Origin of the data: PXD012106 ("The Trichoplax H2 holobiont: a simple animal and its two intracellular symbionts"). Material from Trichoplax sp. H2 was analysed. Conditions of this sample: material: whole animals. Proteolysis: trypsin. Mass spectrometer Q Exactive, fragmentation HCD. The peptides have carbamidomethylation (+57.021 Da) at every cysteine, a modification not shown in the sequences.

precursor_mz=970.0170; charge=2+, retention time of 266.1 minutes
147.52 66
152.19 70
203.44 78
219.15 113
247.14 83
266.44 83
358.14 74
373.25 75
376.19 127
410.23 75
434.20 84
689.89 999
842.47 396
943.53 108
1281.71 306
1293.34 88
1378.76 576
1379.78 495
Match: FVEANPPQLTPGLSDVVR
Probability correct: 90%
Modified residues: none
Theoretical neutral mass: 1938.0211 Da
Explained intensity: 71%
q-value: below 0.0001
Precursor neutral mass: 1938.019 Da
Residues the ladder does not order: F1-V2, A4-N5, P7-L9, P11-D15, V16-R18
Assigned peaks:
ion	m/z
y3 +VVR	373.25
y8	842.47
y9 +T	943.53
y12 +PQL	1281.71
y13 +P	1378.76
y13^2	689.89
b2 +FV	247.14
b3 +E	376.19
a2	219.15